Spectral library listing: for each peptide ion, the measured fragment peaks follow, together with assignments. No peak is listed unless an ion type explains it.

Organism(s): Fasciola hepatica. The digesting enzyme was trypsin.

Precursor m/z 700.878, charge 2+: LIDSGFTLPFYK
199.182; 100% "a2+"
227.176; 45% "b2+"
310.177; 32% "y2+"
342.200; 40% "b3+"
554.292; 81% "y4+"
667.377; 63% "y5+"
768.417; 27% "y6+"
847.449; 29% "b8+"
915.492; 67% "y7+"
972.505; 67% "y8+"
1059.560; 27% "y9+"
1156.580; 37% "y10-H2O+"
1174.573; 54% "y10+"
1287.661; 36% "y11+"
1400.735; 77% "prec+"
Estimated confidence: 99%

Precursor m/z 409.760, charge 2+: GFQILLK
147.113; 12% "y1+"
177.102; 26% "a2+"
260.195; 18% "y2+"
333.159; 9% "b3+"
373.283; 21% "y3+"
486.363; 36% "y4+"
502.306; 4% "internal-FQIL"
559.313; 5% "b5+"
597.397; 26% "y5-NH3+"
614.433; 100% "y5+"
Estimated confidence: 99%

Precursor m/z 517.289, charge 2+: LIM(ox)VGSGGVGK
147.112; 2% "y1+"
186.127; 1% "y2-H2O+"
199.182; 26% "a2+"
227.178; 17% "b2+"
303.206; 3% "y3+"
356.204; 2% "b3-H2O+"
360.226; 3% "y4+"
374.212; 35% "b3+"
417.248; 8% "y5+"
473.282; 8% "b4+"
504.275; 7% "y6+"
530.298; 4% "b5+"
543.282; 2% "y7-H2O+"
561.308; 37% "y7+"
617.333; 2% "b6+"
642.366; 2% "y8-H2O+"
660.362; 48% "y8+"
674.351; 2% "b7+"
789.399; 3% "y9-H2O+"
807.401; 18% "y9+"
856.490; 2% "y10-CH4SO+"
920.492; 16% "y10+"
1033.572; 100% "prec+"
Estimated confidence: 99%

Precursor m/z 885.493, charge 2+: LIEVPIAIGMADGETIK
199.180; 43% "a2+"
227.179; 63% "b2+"
242.152; 8% "internal-AIG"
282.182; 20% "internal-PIA"
356.214; 100% "b3+"
395.263; 21% "internal-PIAI"
455.290; 48% "b4+"
547.318; 35% "y5+"
552.344; 12% "b5+"
662.329; 18% "y6+"
715.358; 12% "y7-H2O+"
733.371; 20% "y7+"
736.461; 12% "b7+"
849.531; 20% "b8+"
921.434; 71% "y9+"
1034.530; 83% "y10+"
1218.622; 20% "y12+"
1315.693; 76% "y13+"
1414.788; 26% "y14+"
1543.812; 35% "y15+"
Estimated confidence: 99%